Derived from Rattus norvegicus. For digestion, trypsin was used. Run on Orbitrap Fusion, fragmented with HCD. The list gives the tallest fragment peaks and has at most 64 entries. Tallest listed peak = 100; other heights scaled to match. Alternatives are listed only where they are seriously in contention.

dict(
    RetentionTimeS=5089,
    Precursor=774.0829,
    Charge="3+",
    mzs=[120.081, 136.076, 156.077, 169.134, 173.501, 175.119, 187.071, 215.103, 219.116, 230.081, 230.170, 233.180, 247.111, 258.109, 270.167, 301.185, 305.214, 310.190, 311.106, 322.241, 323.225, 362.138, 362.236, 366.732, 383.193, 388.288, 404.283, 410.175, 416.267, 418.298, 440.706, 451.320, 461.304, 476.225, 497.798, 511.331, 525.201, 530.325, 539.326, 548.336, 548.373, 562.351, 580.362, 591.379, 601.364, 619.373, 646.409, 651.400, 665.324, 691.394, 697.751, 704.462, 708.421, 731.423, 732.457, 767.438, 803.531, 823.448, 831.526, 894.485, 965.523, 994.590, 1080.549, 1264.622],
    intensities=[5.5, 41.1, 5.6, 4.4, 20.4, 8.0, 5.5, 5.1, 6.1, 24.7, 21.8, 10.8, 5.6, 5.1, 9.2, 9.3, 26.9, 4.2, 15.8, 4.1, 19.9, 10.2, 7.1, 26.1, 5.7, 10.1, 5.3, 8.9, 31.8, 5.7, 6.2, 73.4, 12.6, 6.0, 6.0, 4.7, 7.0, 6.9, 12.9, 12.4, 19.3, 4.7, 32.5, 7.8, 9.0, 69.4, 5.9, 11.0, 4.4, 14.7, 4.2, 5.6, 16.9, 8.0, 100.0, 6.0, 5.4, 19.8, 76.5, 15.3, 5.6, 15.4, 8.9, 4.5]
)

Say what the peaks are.
451.320,y1 +K[+304.2071]
580.362,y2 +E
708.421,y3 +Q
823.448,y4 +D
894.485,y5 +A
965.523,y6 +A
1080.549,y7 +D
362.236,b1 +[+304.2071]-G
461.304,b2 +V
548.336,b3 +S
619.373,b4 +A
732.457,b5 +I
831.526,b6 +V
994.590,b7 +Y
562.351,y2-18
691.394,y3-17
530.325,b3-18
601.364,b4-18
591.379,a4
704.462,a5
803.531,a6
187.071,internal-DA
215.103,internal-VD
219.116,internal-M[+15.9949]V-28
247.111,internal-M[+15.9949]V
258.109,internal-QE
311.106,internal-YM[+15.9949]
362.138,internal-M[+15.9949]VD
410.175,internal-VYM[+15.9949]
525.201,internal-YM[+15.9949]VD
136.076,imm(Y)
305.214,cleaved tag

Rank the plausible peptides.
#1 [+304.2071]-GVSAIVYM[+15.9949]VDAADQEK[+304.2071]	confident

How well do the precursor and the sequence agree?
Error -0.4 ppm vs. calculated m/z 774.0832.